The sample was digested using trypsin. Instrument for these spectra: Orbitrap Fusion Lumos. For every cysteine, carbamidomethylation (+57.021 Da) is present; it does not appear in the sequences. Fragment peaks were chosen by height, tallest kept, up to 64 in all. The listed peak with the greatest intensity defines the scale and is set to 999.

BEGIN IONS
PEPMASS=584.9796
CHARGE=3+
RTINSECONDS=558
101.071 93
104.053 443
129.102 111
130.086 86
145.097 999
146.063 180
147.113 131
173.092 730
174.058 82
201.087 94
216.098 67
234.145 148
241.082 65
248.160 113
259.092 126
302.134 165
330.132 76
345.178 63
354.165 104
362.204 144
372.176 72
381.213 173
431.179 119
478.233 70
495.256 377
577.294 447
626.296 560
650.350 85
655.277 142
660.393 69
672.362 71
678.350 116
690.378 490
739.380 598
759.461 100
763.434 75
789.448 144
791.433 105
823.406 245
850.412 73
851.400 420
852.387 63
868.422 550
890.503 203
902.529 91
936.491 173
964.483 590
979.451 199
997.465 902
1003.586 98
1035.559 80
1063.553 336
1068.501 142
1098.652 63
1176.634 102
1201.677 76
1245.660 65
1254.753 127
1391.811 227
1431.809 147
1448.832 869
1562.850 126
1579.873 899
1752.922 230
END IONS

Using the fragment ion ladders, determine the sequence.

Precursor m/z = 584.9796, charge = 3+, neutral mass = 1751.917 Da.

Stepping through the y ions from the C-terminus, beginning from water plus a proton (19.018):
y1 147.113: +128.095 = K
y2 248.160: +101.047 = T
y3 362.204: +114.044 = N
y5 577.294: +215.090 = a gap that fits N + T, or Q + S (order open)
y6 690.378: +113.084 = L/I
y7 789.448: +99.070 = V
y8 902.529: +113.081 = L/I
y10 1098.652: +196.123 = a gap that fits P + V (order open)
y11 1254.753: +156.101 = R
y12 1391.811: +137.058 = H
y13 1448.832: +57.021 = G
y14 1579.873: +131.041 = M
From the final y ion to the whole peptide (MH+): 173.05 = M with the terminal +42.01

b-ion ladder, read starting at the N-terminus, from a single proton (1.007):
b1 174.058: +173.051 = M with the terminal +42.01
b? 655.277: +481.219 = an unread stretch
b? 851.400: +196.123 = a gap that fits P + V (order open)
b? 964.483: +113.083 = L/I
b? 1063.553: +99.070 = V
b? 1176.634: +113.081 = L/I

So far the sequence reads (+42.01)-MMGHR<196.123>LVL<215.090>NTK, with masses in place of the unread parts. Leu and Ile weigh the same, so both are written L.

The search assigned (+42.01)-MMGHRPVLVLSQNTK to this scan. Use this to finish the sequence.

- PV: calculated 196.121, observed 196.123
- SQ: calculated 215.091, observed 215.090
The peptide's calculated mass is 1751.917 Da.

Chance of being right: 0.99
Identified fragments:
147.113 → y1
248.160 → y2
362.204 → y3
577.294 → y5
690.378 → y6
789.448 → y7
902.529 → y8
1098.652 → y10
1254.753 → y11
1391.811 → y12
1448.832 → y13
1579.873 → y14
174.058 → b1
655.277 → b5
851.400 → b7
964.483 → b8
1063.553 → b9
1176.634 → b10
129.102 → y1-H2O
130.086 → y1-NH3
345.178 → y3-NH3
173.092 → y3-NH3^2+
672.362 → y6-H2O
1431.809 → y13-NH3
1562.850 → y14-NH3
1245.660 → b11-H2O
146.063 → a1
823.406 → a7
936.491 → a8
1035.559 → a9
1752.922 → parent
216.098 → internal SQ
101.071 → imm(Q)
104.053 → imm(M)